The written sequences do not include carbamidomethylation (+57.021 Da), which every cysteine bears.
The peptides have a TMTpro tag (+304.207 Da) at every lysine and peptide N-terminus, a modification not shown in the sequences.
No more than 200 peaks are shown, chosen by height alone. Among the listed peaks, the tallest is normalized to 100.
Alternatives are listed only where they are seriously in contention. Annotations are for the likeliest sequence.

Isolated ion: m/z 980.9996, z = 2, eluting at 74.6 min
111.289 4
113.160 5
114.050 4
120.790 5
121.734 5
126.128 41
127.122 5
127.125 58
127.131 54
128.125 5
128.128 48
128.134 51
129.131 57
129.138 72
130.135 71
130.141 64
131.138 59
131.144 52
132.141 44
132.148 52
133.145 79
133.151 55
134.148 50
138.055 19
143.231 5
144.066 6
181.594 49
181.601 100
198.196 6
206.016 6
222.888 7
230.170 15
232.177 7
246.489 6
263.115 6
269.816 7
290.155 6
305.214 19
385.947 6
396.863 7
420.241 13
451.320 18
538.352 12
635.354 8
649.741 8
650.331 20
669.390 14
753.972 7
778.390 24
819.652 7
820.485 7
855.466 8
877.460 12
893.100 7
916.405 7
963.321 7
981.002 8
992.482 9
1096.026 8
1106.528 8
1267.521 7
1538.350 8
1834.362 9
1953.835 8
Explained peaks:
y1	451.320
y2	538.352
y3	669.390
y4	855.466
b1	420.241
b3	650.331
b4	778.390
b5	877.460
b6	992.482
b7	1106.528
precursor^2	981.002
intact tag	305.214
reporter ion	126.128
reporter ion	127.122
reporter ion	127.125
reporter ion	127.131
reporter ion	128.125
reporter ion	128.128
reporter ion	128.134
reporter ion	129.131
reporter ion	129.138
reporter ion	130.135
reporter ion	130.141
reporter ion	131.138
reporter ion	131.144
reporter ion	132.141
reporter ion	132.148
reporter ion	133.145
reporter ion	133.151
reporter ion	134.148
ID: DTEQVDNWMSK [99%]
Mods: only the fixed ones
Monoisotopic mass: 1959.9857 Da
Error: -0.5 ppm
Bonds covered: 9 of 10
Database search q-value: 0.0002
Species: Mus musculus
Measured neutral mass: 1959.985 Da
Stretches of unproven order: T2-E3

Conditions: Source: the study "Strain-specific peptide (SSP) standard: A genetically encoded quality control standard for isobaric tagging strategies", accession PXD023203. Sample origin: Mus musculus. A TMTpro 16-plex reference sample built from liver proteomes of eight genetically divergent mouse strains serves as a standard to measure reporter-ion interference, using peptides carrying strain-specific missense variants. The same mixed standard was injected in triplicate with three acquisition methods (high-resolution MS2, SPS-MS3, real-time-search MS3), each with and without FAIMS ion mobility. Experimental condition: material: liver; mixed channels: liver from 8 mouse strains (129S1/SvImJ, A/J, C57BL/6J, CAST/EiJ, NOD/ShiLtJ, NZO/HlLtJ, PWK/PhJ, WSB/EiJ). The peptides come from proteins digested with trypsin. For these measurements the instrument was Orbitrap Eclipse and fragmentation was done by HCD.